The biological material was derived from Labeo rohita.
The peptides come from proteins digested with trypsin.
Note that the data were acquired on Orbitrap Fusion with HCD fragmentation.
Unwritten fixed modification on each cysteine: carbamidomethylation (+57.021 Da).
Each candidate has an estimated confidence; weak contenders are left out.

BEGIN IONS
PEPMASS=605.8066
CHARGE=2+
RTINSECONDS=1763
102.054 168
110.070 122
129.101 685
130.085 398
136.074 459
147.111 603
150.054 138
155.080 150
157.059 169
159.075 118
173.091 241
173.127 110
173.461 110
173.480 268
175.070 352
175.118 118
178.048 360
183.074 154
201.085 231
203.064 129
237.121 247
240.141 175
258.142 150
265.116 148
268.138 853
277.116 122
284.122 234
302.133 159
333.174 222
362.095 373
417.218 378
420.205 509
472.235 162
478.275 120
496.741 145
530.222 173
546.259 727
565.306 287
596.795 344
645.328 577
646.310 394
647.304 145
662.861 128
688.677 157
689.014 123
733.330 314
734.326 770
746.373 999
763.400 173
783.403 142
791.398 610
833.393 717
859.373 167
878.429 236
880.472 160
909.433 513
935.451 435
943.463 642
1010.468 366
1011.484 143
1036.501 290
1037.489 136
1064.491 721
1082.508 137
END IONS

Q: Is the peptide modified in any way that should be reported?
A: The answer is yes: cyclisation to pyroglutamate on the N-terminus.

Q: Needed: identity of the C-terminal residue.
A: Residue: lysine (K).

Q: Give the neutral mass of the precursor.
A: The neutral mass is 1209.599 Da, from (m/z − 1.00728) × 2.

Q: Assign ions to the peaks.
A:
m/z 147.111: y1
m/z 333.174: y3
m/z 420.205: y4
m/z 733.330: y7
m/z 943.463: y9
m/z 472.235: y9^2+
m/z 268.138: b2
m/z 478.275: b4
m/z 565.306: b5
m/z 791.398: b7
m/z 878.429: b8
m/z 935.451: b9
m/z 1064.491: b10
m/z 129.101: y1-18
m/z 130.085: y1-17
m/z 258.142: y2-18
m/z 645.328: b6-17
m/z 240.141: a2
m/z 763.400: a7
m/z 1036.501: a10
m/z 596.795: precursor-18^2+
m/z 102.054: E immonium

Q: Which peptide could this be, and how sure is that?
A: (pyro)-QRPISPESGEK
Confidence: 99%
Competing matches: none
Apparently also in the isolation window: EATYTVEGGQR, charge 2, m/z 605.79; its peaks: y1 175.118, b2 201.085, b3 302.133, y4 417.218, y5 546.259, y7 746.373, y8 909.433